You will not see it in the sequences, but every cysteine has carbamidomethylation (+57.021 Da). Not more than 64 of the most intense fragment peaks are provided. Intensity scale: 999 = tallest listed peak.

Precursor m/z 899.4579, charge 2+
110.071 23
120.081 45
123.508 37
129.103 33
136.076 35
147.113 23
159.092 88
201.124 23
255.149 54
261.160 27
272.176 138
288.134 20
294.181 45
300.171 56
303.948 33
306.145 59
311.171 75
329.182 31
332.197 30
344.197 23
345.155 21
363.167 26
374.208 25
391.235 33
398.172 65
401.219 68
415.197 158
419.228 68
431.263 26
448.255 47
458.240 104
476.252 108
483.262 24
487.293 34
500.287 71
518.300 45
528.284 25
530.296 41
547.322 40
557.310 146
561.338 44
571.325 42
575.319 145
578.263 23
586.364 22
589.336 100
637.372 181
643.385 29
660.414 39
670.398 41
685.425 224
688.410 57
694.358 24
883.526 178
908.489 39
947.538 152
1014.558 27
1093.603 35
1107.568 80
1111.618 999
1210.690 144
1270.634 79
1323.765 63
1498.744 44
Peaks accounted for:
y1	147.113
y2	294.181
y5	637.372
y8	947.538
y9	1107.568
y10	1270.634
y12	1498.744
b2	300.171
b3	415.197
b4	528.284
y1-H2O	129.103
a2	272.176
a4	500.287
int PNV	311.171
int VPF	344.197
int NVPF	458.240
Imm-F	120.081
Imm-Y	136.076
Imm-W	159.092
Sequence: WLDIYCPNVPFVFK (almost certain, 99%)
Intensity explained: 30%
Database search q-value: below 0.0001
Organism: Mus musculus
Precursor neutral mass: 1796.901 Da
Probable co-eluting peptide: GISAFLVPMPTPGLTLGK [z=2] - b4 329.182, b5 476.252, b6 589.336, y7 685.425, y9 883.526, y11 1111.618, y12 1210.690, y13 1323.765

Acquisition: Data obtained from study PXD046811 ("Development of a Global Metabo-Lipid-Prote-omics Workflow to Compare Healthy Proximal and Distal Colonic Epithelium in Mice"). Biological source: Mus musculus. Sample details: genotype: wild type; health: healthy. Enzymatic digestion was performed using trypsin. Acquisition details: instrument Q Exactive HF-X, fragmentation HCD.